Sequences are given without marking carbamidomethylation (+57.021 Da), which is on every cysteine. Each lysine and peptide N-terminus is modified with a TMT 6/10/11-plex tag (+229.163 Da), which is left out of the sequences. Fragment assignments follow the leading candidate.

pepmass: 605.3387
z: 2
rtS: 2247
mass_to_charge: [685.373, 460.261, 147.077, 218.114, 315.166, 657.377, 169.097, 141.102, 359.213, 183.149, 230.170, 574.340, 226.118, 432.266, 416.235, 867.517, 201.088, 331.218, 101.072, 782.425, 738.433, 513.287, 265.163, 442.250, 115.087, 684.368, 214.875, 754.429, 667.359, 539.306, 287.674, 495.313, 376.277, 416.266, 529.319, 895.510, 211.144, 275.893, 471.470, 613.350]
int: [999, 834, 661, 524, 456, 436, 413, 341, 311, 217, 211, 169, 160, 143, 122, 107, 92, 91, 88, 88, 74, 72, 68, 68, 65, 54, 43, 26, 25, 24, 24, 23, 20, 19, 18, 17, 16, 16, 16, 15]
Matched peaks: {"y1 +Q": 147.077, "y2 +A": 218.114, "y3 +P": 315.166, "b1 +E": 359.213, "b2 +T": 460.261, "b4 +PQ": 685.373, "b5 +P": 782.425, "b6 +I": 895.510, "y2-NH3": 201.088, "b2-H2O": 442.250, "b3-H2O": 539.306, "b4-H2O": 667.359, "a1": 331.218, "a2": 432.266, "a3": 529.319, "a4": 657.377, "a5": 754.429, "a6": 867.517, "int(PA-CO)": 141.102, "int(PA)": 169.097, "int(PI-CO)": 183.149, "int(PI)": 211.144, "int(PQ)": 226.118, "immonium Q": 101.072, "whole tag": 230.170}
Best match: ETPQPIPAQ
Certainty: confident
Competing matches: none
Molecular formula: C51[13C]4H89N12[15N]O17
Calculated monoisotopic mass: 1208.6604 Da
Matched intensity: 89%
Cleavages seen: 7 of 8
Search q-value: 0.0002
Taxon: Mus musculus

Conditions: The sample was obtained from Mus musculus. Sample details: material: skeletal muscle. The protease used was trypsin. For these measurements the instrument was Q Exactive HF.